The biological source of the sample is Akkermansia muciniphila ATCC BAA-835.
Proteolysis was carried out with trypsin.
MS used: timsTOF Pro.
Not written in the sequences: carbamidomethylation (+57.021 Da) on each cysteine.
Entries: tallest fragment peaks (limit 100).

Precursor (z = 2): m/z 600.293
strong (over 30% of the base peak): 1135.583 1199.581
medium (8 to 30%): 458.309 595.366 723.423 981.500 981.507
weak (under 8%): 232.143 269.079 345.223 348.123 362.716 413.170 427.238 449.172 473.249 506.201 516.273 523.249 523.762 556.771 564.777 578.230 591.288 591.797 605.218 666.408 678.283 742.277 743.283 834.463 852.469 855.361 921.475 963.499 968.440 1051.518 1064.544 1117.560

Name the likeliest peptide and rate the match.
AM(ox)EEGAHLLGR, confident

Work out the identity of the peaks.
ion	m/z
prec	1199.581
y9	981.507
y7	723.423
y5	595.366
y4	458.309
y10 2+	564.777
y3	345.223
y8	852.469
y9-H2O	963.499
y6	666.408
y10-CH4SO	1064.544
prec-H2O 2+	591.288
b7-CH4SO	678.283
b6	605.218
b8	855.361
b3	348.123
y2	232.143
b9	968.440
b7	742.277
y8-H2O	834.463

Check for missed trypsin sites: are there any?
It has none.